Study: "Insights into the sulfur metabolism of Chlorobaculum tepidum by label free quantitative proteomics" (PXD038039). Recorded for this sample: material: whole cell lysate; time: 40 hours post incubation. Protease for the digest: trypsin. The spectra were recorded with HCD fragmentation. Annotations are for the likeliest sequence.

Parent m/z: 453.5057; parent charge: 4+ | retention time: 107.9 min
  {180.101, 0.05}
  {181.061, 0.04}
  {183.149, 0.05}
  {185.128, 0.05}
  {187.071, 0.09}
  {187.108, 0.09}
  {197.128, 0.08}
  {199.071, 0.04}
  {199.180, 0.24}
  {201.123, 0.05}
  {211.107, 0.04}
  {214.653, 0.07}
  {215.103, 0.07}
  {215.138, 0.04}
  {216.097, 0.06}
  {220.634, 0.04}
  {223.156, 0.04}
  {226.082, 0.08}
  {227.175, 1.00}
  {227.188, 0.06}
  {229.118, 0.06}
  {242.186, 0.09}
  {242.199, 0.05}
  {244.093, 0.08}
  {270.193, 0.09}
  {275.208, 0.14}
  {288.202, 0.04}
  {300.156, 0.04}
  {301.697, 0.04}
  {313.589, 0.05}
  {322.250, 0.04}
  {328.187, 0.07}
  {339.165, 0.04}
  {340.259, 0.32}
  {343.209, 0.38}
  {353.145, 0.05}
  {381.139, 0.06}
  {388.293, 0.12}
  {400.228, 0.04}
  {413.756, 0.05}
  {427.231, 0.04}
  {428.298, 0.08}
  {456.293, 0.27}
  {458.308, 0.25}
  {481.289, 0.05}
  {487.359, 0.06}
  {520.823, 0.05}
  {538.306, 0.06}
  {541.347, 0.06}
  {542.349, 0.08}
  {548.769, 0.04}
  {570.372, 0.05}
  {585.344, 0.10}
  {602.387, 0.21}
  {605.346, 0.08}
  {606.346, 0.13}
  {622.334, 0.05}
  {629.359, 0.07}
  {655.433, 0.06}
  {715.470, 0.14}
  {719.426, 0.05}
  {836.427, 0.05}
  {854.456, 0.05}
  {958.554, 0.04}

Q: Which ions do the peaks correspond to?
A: 275.208 [y2 +KK]; 388.293 [y3 +L]; 487.359 [y4 +V]; 602.387 [y5 +D]; 301.697 [y5^2+]; 715.470 [y6 +L]; 958.554 [y8 +NE]; 187.108 [b2 +SV]; 343.209 [b3 +R]; 456.293 [b4 +I]; 427.231 [b8^2+]; 548.769 [b10^2+ +NE]; 413.756 [y7-H2O^2+]; 836.427 [b8-NH3]; 428.298 [a4]; 328.187 [int LDV]; 481.289 [int RIPN]

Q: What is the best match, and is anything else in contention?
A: SVRIPNGENELDVLKK
Assignment confidence: 99%

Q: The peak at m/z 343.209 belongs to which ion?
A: The signal at m/z 343.209 corresponds to b3, namely the first 3 residues (SVR), charge 1+.